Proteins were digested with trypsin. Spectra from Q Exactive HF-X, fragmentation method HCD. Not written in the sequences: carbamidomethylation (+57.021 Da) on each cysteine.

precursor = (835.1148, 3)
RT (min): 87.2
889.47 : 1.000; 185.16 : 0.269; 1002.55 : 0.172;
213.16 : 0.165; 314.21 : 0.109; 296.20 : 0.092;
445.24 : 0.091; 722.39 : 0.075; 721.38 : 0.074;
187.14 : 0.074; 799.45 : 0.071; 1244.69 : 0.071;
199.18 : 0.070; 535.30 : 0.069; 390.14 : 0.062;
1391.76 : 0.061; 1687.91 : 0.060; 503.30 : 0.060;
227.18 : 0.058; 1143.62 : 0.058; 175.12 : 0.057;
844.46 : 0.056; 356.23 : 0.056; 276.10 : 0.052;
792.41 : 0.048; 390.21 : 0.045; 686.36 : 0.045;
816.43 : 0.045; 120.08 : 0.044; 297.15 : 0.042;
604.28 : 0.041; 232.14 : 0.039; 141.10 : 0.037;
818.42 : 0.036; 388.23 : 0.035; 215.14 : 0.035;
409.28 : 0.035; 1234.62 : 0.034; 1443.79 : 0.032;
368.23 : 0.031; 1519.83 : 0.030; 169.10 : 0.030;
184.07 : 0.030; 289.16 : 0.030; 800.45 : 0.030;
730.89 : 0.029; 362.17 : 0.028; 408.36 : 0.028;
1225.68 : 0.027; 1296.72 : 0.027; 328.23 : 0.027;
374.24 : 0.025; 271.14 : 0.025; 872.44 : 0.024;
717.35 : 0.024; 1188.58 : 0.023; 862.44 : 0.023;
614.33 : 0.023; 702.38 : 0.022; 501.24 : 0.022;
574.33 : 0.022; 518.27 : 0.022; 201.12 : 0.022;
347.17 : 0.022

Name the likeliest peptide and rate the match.
  IVTIM[+15.9949]QNPAQFK[+114.0429]IPAWFVNR, 99%

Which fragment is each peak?
889.47 y7+
185.16 a2+
1002.55 y8+
213.16 b2+
314.21 b3+
296.20 b3-H2O+
445.24 y7++
721.38 y5+
187.14 int TI-CO
1244.69 y9+
535.30 y4+
390.14 int M[+15.9949]QN
1391.76 y10+
1687.91 y13+
503.30 int FK[+114.0429]I
175.12 y1+
844.46 y13++
356.23 int K[+114.0429]I
276.10 int M[+15.9949]Q
792.41 y6+
390.21 int FK[+114.0429]
686.36 int PAQFK[+114.0429]
816.43 b7+
120.08 Imm-F
297.15 int PAQ
141.10 int PA-CO
388.23 y3+
215.14 int TI
409.28 b4-H2O+
1519.83 y11+
169.10 int PA
289.16 y2+
362.17 int TIM[+15.9949]
328.23 int K[+114.0429]I-CO
872.44 y7-NH3+
614.33 y9-NH3++
702.38 b6+
574.33 b5+
518.27 y4-NH3+
201.12 int VT